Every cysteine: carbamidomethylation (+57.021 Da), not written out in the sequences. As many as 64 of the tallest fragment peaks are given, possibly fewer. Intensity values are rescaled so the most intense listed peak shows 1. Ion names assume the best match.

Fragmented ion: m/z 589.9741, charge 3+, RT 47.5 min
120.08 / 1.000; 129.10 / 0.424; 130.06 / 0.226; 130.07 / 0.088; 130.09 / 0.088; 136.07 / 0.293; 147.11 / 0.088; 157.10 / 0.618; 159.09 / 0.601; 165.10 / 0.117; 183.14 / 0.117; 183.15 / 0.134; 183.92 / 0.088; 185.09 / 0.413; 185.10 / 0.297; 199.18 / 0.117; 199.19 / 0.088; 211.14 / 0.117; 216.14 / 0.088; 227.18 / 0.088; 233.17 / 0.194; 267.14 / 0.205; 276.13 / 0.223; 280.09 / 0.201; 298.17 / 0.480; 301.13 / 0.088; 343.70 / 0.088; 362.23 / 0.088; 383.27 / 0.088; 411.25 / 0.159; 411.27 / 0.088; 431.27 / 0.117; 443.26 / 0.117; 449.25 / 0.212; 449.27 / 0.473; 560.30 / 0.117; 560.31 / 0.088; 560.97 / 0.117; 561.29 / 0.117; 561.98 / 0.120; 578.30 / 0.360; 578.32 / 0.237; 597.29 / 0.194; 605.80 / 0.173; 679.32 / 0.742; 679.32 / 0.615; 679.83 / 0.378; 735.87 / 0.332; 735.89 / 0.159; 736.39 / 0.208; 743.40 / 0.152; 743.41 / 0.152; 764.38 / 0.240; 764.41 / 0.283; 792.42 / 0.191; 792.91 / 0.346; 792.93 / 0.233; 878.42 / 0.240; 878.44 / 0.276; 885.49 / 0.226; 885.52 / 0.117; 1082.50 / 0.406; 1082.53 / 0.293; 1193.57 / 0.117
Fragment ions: 147.11 y1 +K; 362.23 y3 +SK; 449.27 y4 +S; 578.32 y5 +E; 764.41 y6 +W; 878.44 y7 +N; 1082.53 y9 +GF; 605.80 y10++ +Q; 679.32 y11++ +F; 735.87 y12++ +L; 792.42 y13++ +I; 560.97 y14+++ +P; 185.09 b2 +SP; 298.17 b3 +I; 411.27 b4 +L; 743.41 b7 +FQG; 129.10 y1-H2O; 130.09 y1-NH3; 431.27 y4-H2O; 216.14 y4-H2O++; 560.30 y5-H2O; 561.29 y5-NH3; 1193.57 y10-NH3; 597.29 y10-NH3++; 157.10 a2; 383.27 a4; 183.15 int(PI-CO); 199.18 int(IL-CO); 211.14 int(PI); 227.18 int(IL); 276.13 int(FQ); 301.13 int(NW); 120.08 F immonium; 159.09 W immonium; 679.83 y11++ isotope; 792.93 y13++ isotope
Sequence: SPILFQGFNWESSKK (99%)
Modified residues: none | Theoretical neutral mass: 1766.8992 Da | Bonds covered: 13 of 14 | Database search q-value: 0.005 | Precursor neutral mass: 1766.900 Da

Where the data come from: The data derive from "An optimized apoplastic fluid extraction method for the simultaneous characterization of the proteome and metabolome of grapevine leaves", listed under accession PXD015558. The material is from Vitis vinifera. Sample conditions: material: leaf apoplastic fluid; extract: apoplastic proteins, methanol/ammonium acetate precipitated, in-gel trypsin digest. Proteins were digested with trypsin. Source instrument: TripleTOF 6600.